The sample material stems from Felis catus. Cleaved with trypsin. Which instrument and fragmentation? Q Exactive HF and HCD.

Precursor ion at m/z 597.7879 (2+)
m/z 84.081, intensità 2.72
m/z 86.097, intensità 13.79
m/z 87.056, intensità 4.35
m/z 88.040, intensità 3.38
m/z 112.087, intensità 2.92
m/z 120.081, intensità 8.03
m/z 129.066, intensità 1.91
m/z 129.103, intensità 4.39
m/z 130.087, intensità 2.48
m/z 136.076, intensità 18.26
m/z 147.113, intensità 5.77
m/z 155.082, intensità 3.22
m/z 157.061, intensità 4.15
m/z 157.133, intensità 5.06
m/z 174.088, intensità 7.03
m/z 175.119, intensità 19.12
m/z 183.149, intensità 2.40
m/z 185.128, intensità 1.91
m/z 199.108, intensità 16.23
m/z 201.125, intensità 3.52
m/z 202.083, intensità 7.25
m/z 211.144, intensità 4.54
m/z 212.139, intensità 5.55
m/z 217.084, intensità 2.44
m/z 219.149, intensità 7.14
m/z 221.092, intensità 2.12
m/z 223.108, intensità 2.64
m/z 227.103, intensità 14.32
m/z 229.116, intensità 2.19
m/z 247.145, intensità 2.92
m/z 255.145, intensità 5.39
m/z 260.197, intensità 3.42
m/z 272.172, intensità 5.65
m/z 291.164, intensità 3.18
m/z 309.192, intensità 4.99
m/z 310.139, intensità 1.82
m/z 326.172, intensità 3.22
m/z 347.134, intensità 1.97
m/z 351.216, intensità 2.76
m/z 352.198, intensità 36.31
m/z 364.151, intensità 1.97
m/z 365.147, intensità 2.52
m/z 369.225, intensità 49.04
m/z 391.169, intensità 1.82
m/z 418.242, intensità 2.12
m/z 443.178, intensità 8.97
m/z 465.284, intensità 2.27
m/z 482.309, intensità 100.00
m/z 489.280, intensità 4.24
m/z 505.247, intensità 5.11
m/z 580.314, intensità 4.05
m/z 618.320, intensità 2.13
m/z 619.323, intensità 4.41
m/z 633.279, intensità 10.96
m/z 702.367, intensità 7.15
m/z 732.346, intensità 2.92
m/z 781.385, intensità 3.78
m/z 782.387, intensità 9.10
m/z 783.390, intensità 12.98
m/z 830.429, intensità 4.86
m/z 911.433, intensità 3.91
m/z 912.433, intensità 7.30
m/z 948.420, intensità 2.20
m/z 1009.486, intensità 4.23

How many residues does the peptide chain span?
Residues: 11.

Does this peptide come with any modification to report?
No, none to report.

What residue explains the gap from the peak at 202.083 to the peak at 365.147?
A difference of 163.064 is observed; it matches tyrosine (Y), residue mass 163.063.

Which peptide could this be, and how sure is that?
1. NSYGAPTEDIK (confidence 0.99)

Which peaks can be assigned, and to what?
imm K-NH3 (84.081) | imm L/I (86.097) | a1 (87.056) | imm D (88.040) | y1-H2O (129.103) | y1-NH3 (130.087) | imm Y (136.076) | y1 (147.113) | a2 (174.088) | b2 (202.083) | y2 (260.197) | b3-H2O (347.134) | b3 (365.147) | y6 (702.367) | y8 (830.429)
Probably mixed in: LAPEYEAAATR (2+, m/z 596.31): y1 (175.119) | b2 (185.128) | y4 (418.242) | y5 (489.280) | y6 (618.320) | y7 (781.385)